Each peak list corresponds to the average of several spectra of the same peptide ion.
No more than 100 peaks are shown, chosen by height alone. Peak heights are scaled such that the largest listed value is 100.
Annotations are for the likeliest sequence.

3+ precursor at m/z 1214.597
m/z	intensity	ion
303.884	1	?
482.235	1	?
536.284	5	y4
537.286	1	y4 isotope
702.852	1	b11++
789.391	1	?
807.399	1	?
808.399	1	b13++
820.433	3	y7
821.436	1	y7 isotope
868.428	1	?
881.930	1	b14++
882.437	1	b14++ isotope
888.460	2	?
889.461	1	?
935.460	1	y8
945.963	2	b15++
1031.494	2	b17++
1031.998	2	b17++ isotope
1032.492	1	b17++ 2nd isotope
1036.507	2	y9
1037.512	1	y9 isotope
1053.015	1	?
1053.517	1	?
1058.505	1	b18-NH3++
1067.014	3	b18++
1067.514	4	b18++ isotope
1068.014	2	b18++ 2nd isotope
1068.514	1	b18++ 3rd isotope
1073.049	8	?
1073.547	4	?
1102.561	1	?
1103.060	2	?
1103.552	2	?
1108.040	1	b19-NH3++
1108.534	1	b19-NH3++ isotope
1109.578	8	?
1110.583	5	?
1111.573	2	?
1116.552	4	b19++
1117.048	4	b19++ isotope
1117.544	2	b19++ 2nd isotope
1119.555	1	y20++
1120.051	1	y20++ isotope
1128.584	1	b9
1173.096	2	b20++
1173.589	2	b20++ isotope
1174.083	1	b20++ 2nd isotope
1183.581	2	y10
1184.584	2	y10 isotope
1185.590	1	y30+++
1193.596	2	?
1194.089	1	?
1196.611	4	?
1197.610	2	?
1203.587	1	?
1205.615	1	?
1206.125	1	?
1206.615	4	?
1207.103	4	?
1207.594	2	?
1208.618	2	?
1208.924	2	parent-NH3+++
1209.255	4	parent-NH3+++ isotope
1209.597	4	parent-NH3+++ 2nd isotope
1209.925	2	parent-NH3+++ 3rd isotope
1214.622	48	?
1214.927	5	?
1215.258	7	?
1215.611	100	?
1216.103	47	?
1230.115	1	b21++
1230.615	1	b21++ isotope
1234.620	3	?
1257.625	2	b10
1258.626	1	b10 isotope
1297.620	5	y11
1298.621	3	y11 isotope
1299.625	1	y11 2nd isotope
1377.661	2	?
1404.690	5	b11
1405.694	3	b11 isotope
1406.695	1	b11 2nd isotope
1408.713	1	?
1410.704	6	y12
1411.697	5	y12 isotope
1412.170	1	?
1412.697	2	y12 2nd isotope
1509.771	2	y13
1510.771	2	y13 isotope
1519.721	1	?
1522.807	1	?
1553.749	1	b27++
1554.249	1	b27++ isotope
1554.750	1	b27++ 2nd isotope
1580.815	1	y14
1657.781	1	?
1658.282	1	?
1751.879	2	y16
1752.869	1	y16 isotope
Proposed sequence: SLKFETERHEFPNFQGNAVINFTDANVPYTR
Estimated probability: 0.99
Alternatives: -
PTMs: none; Chemical formula: C164H241N45O50; Calculated mass: 3640.7699 Da; Intensity explained: 30%; Bond coverage: 16 of 30; From protein: UDP-galactopyranose mutase (glf, P37747); Location: 248-278; Species: Escherichia coli

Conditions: Sample origin: Escherichia coli. Spectra were acquired by HCD fragmentation.